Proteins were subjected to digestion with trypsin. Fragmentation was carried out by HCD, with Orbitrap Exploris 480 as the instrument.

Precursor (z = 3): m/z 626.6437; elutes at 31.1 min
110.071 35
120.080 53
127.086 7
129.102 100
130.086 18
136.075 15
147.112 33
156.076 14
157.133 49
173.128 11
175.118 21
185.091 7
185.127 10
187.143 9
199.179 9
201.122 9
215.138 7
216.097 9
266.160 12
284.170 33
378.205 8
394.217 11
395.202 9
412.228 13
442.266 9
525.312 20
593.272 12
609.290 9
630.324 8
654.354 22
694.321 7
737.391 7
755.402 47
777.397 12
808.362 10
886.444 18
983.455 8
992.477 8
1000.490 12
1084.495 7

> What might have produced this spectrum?
AIKEMGFTNMTEIQHK, probability 99%

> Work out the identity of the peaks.
- 110.071: immonium H
- 120.080: immonium F
- 129.102: y_1-H2O
- 130.086: y_1-NH3
- 147.112: y_1
- 157.133: a_2
- 185.127: b_2
- 216.097: internal TN
- 266.160: y_2-H2O
- 284.170: y_2
- 378.205: y_6^2
- 394.217: y_3-H2O
- 395.202: y_3-NH3
- 412.228: y_3
- 442.266: b_4
- 525.312: y_4
- 630.324: b_6
- 654.354: y_5
- 737.391: y_6-H2O
- 755.402: y_6
- 777.397: b_7
- 886.444: y_7
- 983.455: y_8-NH3
- 992.477: b_9
- 1000.490: y_8
- 1084.495: y_9-NH3

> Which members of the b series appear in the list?
b2, b4, b6, b7 and b9.